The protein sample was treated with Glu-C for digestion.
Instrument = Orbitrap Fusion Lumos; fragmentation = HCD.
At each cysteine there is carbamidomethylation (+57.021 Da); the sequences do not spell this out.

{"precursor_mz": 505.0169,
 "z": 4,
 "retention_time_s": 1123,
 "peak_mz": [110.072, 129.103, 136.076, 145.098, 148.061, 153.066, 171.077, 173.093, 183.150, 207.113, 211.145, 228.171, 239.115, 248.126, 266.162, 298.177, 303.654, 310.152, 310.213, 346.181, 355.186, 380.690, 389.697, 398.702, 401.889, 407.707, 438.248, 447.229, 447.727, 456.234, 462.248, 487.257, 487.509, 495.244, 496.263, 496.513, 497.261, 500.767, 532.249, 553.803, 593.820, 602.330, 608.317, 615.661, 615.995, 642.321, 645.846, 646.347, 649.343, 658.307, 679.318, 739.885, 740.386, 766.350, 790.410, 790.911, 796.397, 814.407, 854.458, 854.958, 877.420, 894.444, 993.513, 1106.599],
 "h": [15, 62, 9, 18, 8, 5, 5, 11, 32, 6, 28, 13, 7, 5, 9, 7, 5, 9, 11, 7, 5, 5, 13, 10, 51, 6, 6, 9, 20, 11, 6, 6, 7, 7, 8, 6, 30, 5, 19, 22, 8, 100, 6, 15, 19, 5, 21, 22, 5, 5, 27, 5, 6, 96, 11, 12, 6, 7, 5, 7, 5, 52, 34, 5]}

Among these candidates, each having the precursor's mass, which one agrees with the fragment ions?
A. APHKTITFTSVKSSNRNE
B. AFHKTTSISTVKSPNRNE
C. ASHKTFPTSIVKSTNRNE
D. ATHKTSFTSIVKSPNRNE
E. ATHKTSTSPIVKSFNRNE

E, peptide ATHKTSTSPIVKSFNRNE. b and y ion matches: 3 for A, 4 for B, 3 for C, 10 for D and 24 for E.

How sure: 99%
Ion assignments: 110.072 -> imm H | 145.098 -> a2 | 148.061 -> y1 | 173.093 -> b2 | 183.150 -> internal PI-CO | 211.145 -> internal PI | 228.171 -> internal VK | 239.115 -> internal TH | 266.162 -> internal HK | 298.177 -> internal SPI | 310.152 -> b3 | 310.213 -> internal PIV | 355.186 -> b7-H2O++ | 398.702 -> b8-H2O++ | 401.889 -> y10+++ | 407.707 -> b8++ | 438.248 -> b4 | 447.229 -> b9-H2O++ | 447.727 -> y7++ | 456.234 -> b9++ | 487.257 -> y17++++ | 487.509 -> y17++++ 13C | 497.261 -> y8++ | 500.767 -> parent-NH3++++ | 532.249 -> y4 | 553.803 -> y9++ | 593.820 -> y10-NH3++ | 602.330 -> y10++ | 608.317 -> b6-H2O | 615.661 -> y16+++ | 615.995 -> y16+++ 13C | 645.846 -> y11++ | 646.347 -> y11++ 13C | 649.343 -> y17+++ | 679.318 -> y5 | 739.885 -> y13++ | 740.386 -> y13++ 13C | 766.350 -> y6 | 790.410 -> y14++ | 790.911 -> y14++ 13C | 796.397 -> b8-H2O | 814.407 -> b8 | 854.458 -> y15++ | 854.958 -> y15++ 13C | 877.420 -> y7-NH3 | 894.444 -> y7 | 993.513 -> y8 | 1106.599 -> y9